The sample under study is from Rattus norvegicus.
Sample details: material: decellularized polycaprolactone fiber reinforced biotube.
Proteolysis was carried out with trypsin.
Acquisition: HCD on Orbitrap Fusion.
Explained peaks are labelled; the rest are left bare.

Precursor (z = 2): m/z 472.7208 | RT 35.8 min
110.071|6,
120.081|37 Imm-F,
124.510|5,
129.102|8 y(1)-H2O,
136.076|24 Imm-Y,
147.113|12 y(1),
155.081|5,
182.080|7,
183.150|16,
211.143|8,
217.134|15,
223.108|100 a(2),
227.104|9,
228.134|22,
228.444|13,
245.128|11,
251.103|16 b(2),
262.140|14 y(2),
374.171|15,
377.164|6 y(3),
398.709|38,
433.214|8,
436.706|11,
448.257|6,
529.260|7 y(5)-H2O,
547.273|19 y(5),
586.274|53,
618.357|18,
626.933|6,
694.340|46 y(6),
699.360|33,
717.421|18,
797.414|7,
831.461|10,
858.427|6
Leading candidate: SYFGLDDK - 0.99
Modified residues: none
Formula: C43H61N9O15
Calculated monoisotopic mass: 943.4287 Da
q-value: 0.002
Protein: Interferon gamma inducible protein, isoform CRA_a (Ifi47, A6HDU9)
Organism: Rattus norvegicus
Neutral mass: 943.427 Da
Order not shown by the fragments: S1-Y2, G4-L5